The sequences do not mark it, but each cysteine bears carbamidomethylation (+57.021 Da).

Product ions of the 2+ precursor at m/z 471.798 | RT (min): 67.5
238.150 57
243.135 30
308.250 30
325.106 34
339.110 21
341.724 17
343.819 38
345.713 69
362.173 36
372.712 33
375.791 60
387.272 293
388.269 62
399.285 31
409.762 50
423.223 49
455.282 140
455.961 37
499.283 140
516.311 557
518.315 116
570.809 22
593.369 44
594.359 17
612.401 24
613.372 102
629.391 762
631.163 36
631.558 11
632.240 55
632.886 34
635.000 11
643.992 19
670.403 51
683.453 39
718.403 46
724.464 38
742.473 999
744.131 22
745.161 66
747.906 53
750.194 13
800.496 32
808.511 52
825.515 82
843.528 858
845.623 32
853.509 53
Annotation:
742.473 → y6
843.528 → y7
629.391 → y5
516.311 → y4
387.272 → y3
499.283 → y4-NH3
455.282 → int(LLEV)
825.515 → y7-H2O
724.464 → y6-H2O
Best match: VTLLEVLR
Certainty: 99%
Next best: none close
Theoretical neutral mass: 941.5910 Da
Bond coverage: 5 of 7
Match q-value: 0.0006
Precursor neutral mass: 941.581 Da
Order not shown by the fragments: V6-R8

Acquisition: Proteins were cut into peptides with trypsin. Spectrometer: timsTOF Pro.